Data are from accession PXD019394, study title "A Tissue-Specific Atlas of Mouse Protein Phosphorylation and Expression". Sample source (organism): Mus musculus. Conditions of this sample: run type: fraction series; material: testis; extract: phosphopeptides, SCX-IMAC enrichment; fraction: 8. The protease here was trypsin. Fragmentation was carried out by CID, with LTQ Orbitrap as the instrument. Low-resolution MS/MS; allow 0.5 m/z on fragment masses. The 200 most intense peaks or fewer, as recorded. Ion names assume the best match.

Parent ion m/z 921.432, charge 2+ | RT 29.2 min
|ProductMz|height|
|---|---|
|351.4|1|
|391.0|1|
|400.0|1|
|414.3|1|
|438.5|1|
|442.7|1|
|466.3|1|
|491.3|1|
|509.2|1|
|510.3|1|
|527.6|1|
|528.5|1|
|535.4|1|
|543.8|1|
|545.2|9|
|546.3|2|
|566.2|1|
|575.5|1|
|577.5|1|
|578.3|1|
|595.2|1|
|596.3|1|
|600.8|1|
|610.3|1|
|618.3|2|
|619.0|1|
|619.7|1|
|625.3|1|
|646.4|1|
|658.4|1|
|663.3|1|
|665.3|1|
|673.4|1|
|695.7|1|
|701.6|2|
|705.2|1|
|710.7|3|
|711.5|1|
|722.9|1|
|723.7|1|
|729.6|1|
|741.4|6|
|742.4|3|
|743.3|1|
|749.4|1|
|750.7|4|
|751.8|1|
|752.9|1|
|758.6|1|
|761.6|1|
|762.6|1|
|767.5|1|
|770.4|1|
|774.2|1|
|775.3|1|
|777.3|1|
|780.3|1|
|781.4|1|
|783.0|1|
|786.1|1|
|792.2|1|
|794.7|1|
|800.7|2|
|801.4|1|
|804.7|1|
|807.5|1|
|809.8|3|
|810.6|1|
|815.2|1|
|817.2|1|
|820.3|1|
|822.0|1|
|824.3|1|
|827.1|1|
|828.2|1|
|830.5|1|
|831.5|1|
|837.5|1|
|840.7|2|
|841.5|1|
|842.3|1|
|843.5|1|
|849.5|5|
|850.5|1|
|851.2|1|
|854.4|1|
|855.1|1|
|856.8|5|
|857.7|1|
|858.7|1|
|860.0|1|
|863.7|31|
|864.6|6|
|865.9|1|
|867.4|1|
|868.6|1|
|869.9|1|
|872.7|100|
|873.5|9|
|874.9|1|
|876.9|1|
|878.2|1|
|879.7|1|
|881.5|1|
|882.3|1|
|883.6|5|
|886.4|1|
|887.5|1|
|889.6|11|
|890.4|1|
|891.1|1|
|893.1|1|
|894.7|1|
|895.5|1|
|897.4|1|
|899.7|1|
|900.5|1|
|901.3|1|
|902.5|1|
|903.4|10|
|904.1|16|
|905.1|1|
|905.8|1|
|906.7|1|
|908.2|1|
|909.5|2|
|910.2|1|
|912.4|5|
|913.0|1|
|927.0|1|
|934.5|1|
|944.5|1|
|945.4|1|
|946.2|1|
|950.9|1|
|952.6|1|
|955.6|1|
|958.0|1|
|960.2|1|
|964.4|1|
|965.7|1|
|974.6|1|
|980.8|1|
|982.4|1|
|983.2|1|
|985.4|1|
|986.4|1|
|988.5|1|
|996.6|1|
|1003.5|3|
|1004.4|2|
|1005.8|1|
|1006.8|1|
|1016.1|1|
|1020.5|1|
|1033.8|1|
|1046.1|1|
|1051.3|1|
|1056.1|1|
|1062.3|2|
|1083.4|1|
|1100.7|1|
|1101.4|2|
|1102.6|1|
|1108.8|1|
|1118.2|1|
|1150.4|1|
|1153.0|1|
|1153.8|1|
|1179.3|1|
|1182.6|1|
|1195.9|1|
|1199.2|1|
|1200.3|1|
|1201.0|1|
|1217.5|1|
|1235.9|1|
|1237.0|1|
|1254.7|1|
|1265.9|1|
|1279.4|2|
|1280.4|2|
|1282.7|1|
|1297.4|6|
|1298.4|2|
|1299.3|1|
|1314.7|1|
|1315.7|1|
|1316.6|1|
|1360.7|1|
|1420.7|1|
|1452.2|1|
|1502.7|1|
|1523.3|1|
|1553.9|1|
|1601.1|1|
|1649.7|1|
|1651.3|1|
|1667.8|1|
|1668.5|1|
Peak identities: 545.2 y5 | 741.4 y7 +PV | 750.7 y14^2 | 1297.4 b13 | 1003.5 b11-98 | 1279.4 b13-18 | 872.7 precursor-98^2 | 912.4 precursor-18^2 | 546.3 y5+i | 742.4 y7+i | 1004.4 b11-98+i | 1280.4 b13-18+i | 1298.4 b13+i
Best hit: GSPTPSPRPGS(+79.97)PVPGSER
Reliability: 75%
Runners-up: GSPTPS(+79.97)PRPGSPVPGSER 10%
These differ only in where the modification sits.
From protein: GAS2-like protein 1 (Gas2l1, Q8JZP9); Position in protein: 296-313; Species: Mus musculus; Measured neutral mass: 1840.849 Da